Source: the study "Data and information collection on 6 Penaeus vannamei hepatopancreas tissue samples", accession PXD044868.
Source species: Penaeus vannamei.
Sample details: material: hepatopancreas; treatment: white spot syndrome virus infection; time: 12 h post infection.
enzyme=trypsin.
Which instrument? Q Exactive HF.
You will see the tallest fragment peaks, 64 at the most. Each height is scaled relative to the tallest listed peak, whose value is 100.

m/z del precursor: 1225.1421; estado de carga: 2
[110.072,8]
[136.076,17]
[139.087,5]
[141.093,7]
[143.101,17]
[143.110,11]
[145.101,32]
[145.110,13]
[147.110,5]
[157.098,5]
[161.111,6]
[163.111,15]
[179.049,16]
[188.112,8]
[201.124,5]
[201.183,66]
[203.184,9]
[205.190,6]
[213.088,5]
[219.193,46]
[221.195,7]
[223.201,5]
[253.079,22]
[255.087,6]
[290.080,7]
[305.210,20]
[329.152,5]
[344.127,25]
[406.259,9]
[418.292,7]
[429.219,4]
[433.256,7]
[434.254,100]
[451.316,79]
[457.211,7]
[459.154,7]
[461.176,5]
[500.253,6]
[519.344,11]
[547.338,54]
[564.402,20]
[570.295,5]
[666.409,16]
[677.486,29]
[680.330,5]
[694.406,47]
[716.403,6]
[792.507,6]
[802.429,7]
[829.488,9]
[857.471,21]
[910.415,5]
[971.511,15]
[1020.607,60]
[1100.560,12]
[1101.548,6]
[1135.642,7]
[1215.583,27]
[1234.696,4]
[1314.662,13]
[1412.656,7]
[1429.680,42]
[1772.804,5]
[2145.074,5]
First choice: [+304.2054]-ELFYNEDVDPMDLLK[+304.2054] (prob. 99%)
Elemental formula: C97[13C]14H173N23[15N]2O34S | Calculated mass: 2448.2708 Da | Error: -0.5 ppm | Explained intensity: 62% | Bond coverage: 13 of 14 | Protein: Putative plasminogen activator inhibitor 1 RNA-binding protein-like isoform X4 (C7M84_002480, A0A3R7PPQ9) | Protein's organism: Penaeus vannamei | Precursor neutral mass: 2448.270 Da | Cleavage: one end was not made by the enzyme | Order not shown by the fragments: P10-M11
Peak identities: 136.076 = imm. Y, 213.088 = int. DP, 305.210 = whole tag, 344.127 = int. DPM, 406.259 = a1, 434.254 = b1, 451.316 = y1, 457.211 = int. PMDL, 459.154 = int. DPMD, 519.344 = a2, 547.338 = b2, 564.402 = y2, 570.295 = int. PMDLL, 666.409 = a3, 677.486 = y3, 694.406 = b3, 792.507 = y4, 857.471 = b4, 971.511 = b5, 1020.607 = y6, 1100.560 = b6, 1135.642 = y7, 1215.583 = b7, 1234.696 = y8, 1314.662 = b8, 1412.656 = b9-NH3, 1429.680 = b9, 1772.804 = b12